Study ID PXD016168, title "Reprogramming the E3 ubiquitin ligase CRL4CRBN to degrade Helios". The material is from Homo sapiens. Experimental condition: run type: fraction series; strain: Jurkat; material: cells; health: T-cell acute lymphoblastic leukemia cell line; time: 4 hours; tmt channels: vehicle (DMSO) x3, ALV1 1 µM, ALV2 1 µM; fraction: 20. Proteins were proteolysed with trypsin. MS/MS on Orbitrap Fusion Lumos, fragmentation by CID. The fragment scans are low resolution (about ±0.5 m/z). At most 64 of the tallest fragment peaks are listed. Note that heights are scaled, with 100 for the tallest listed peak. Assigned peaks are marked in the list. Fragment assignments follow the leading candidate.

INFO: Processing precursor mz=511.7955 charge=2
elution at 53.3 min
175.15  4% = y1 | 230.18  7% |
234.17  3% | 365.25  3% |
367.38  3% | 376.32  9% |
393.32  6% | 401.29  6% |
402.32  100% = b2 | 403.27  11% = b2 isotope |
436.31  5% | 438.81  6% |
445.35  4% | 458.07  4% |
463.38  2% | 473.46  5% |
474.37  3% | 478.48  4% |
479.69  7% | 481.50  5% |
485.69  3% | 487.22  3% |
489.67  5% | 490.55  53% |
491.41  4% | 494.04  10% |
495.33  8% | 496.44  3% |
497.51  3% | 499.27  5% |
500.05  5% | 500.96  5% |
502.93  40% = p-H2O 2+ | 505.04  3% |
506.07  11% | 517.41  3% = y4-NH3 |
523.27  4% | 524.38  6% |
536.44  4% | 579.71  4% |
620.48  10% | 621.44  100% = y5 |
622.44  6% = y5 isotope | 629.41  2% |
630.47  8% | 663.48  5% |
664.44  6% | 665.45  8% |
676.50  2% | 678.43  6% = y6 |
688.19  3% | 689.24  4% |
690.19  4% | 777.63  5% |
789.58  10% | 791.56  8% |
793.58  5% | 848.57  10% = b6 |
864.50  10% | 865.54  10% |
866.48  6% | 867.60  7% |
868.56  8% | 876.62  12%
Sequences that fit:
1. (+229.16)-DGSFIVR: 0.30
2. (+229.16)-DGIIYGR: 0.10
3. something unlisted: 0.60
Another sequence also explains some of the peaks.
Measured neutral mass: 1021.576 Da